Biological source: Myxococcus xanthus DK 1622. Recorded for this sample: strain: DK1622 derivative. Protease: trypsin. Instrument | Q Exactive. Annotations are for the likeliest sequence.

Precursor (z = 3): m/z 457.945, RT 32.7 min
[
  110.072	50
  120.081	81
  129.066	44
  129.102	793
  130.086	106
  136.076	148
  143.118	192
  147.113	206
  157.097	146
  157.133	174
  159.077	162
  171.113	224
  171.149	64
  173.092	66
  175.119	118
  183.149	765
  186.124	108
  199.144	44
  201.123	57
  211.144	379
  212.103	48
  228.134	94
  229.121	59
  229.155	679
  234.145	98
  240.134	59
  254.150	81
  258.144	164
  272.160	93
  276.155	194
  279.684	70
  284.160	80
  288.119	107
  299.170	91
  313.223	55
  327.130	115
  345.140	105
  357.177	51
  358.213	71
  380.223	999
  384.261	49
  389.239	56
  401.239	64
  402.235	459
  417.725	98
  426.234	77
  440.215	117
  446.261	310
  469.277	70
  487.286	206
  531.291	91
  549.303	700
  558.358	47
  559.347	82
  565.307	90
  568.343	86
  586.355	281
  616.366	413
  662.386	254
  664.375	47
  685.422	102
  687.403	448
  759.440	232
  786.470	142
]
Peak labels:
- 147.11: y1 +K
- 276.16: y2 +E
- 389.24: y3 +I
- 446.26: y4 +G
- 559.35: y5 +I
- 616.37: y6 +G
- 687.40: y7 +A
- 786.47: y8 +V
- 186.12: b2 +GK
- 487.29: b5 +STI
- 586.36: b6 +V
- 685.42: b7 +V
- 129.10: y1-H2O
- 130.09: y1-NH3
- 258.14: y2-H2O
- 357.18: b4-NH3
- 469.28: b5-H2O
- 568.34: b6-H2O
- 558.36: a6
- 228.13: internal-VAG
- 299.17: internal-AGIG
- 401.24: internal-STIV
Peptide call: GKSTIVVAGIGIEK (near certain)
Calculated mass: 1370.8133 Da
Share of listed intensity explained: 35%
Cleavages seen: 10 of 13
Protein: Matrix-associated zinc metalloprotease FibA (fibA, Q1CZD2)
Residues: 454-467
Organism: Myxococcus xanthus
Order not fixed by the main ion series: G1-K2, S3-I5